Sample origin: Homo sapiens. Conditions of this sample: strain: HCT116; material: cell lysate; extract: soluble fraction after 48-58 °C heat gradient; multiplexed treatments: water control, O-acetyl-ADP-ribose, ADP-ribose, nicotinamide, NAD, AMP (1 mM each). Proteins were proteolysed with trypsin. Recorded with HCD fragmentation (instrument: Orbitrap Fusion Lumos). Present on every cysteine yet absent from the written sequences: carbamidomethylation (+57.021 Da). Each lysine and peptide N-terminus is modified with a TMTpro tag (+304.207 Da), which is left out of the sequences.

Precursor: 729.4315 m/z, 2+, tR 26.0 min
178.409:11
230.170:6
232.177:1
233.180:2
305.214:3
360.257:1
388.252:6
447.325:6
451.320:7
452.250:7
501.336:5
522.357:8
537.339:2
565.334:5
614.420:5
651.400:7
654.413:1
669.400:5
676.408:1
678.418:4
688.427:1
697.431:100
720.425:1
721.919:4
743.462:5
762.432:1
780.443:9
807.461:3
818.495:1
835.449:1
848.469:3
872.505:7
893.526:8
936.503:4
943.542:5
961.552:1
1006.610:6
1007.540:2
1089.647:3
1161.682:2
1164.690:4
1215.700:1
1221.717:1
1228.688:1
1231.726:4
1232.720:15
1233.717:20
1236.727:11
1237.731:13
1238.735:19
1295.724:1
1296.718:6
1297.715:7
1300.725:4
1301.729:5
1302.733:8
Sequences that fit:
1. M(+15.99)IIEEAK | 75%
2. M(+15.99)LLEEAK | 20%
Labelled peaks (first sequence): {"305.214": "tag ion", "451.320": "y1", "452.250": "b1", "501.336": "b2-64", "522.357": "y2", "537.339": "a2", "565.334": "b2", "614.420": "b3-64", "651.400": "y3", "678.418": "b3", "697.431": "parent-64^2", "720.425": "parent-18^2", "743.462": "b4-64", "762.432": "y4-18", "780.443": "y4", "807.461": "b4", "872.505": "b5-64", "893.526": "y5", "936.503": "b5", "943.542": "b6-64", "1006.610": "y6", "1007.540": "b6"}